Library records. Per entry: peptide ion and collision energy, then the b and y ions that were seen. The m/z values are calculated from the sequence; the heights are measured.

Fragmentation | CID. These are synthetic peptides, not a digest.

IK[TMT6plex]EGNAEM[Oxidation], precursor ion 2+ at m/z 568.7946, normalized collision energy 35
166.053 5 y1+
295.096 5 y2+
366.133 3 y3+
386.232 6 b5++
421.750 5 b6++
471.349 15 b2+
480.176 2 y4+
486.272 36 b7++
512.253 3 y7++
537.197 100 y5+
600.392 6 b3+
657.413 2 b4+
666.240 6 y6+
771.456 7 b5+
842.493 16 b6+
971.536 29 b7+

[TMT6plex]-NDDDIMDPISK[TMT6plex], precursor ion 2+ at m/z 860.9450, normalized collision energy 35
344.213 2 b1+
376.276 6 y1+
459.240 7 b2+
463.308 8 y2+
574.267 15 b3+
576.392 2 y3+
673.445 100 y4+
689.294 26 b4+
788.472 6 y5+
802.378 7 b5+
919.512 5 y6+
933.419 5 b6+
1032.596 14 y7+
1048.445 83 b7+
1147.623 9 y8+
1258.582 4 b9+
1262.650 6 y9+
1345.614 2 b10+
1377.677 1 y10+

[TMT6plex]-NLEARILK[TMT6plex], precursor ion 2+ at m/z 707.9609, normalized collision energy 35
344.213 34 b1+
376.276 49 y1+
407.243 13 b5++
415.295 43 y5++
457.297 25 b2+
463.785 7 b6++
479.816 4 y6++
489.360 29 y2+
520.327 13 b7++
536.358 11 y7++
586.340 92 b3+
602.444 42 y3+
657.377 15 b4+
758.545 10 y4+
813.478 28 b5+
829.582 100 y5+
926.562 9 b6+
958.625 21 y6+
1039.646 35 b7+
1071.709 21 y7+

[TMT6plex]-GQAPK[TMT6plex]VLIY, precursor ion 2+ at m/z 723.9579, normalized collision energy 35
287.192 2 b1+
415.250 7 b2+
470.803 12 b5++
486.287 9 b3+
507.318 1 y4+
520.337 33 b6++
576.879 100 b7++
633.421 88 b8++
961.628 12 y6+
1032.666 4 y7+
1152.750 1 b7+
1160.724 2 y8+

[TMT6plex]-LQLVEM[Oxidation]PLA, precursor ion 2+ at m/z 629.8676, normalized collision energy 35
300.192 47 y3+
447.227 11 y4+
471.313 3 b2+
576.270 18 y5+
584.397 6 b3+
675.338 3 y6+
683.465 26 b4+
788.422 2 y7+
812.508 18 b5+
959.543 100 b6+

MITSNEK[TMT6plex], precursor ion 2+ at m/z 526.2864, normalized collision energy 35
245.132 27 b2+
346.180 26 b3+
353.700 3 y4++
376.276 83 y1+
404.224 100 y5++
433.212 7 b4+
460.766 13 y6++
505.318 57 y2+
547.254 10 b5+
619.361 24 y3+
676.297 21 b6+
706.393 39 y4+
807.441 95 y5+
920.525 2 y6+